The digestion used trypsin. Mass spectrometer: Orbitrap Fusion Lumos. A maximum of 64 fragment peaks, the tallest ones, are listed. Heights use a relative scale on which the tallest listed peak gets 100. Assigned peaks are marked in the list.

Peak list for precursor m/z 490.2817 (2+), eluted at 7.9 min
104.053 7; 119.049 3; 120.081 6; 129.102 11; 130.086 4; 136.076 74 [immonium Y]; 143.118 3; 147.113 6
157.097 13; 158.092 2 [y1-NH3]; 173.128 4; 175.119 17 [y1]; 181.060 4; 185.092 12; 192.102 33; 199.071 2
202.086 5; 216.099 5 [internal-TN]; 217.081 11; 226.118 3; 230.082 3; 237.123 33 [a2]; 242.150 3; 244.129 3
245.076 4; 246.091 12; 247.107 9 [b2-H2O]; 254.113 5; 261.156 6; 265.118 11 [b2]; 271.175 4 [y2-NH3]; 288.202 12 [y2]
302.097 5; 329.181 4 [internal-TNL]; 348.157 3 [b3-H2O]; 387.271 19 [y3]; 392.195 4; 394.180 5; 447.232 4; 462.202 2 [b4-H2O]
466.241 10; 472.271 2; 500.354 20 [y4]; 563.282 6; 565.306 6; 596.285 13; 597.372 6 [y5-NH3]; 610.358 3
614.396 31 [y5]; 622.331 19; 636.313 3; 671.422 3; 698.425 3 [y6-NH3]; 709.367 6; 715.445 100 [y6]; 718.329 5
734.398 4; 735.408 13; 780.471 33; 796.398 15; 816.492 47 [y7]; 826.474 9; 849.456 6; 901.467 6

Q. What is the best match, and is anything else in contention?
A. YTTNLVIR, 99%

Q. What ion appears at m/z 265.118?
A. It is b2 at m/z 265.118: the first 2 residues (YT), charge 1+.

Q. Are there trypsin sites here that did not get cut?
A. None were missed.

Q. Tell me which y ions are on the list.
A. y1, y2, y3, y4, y5, y6 and y7.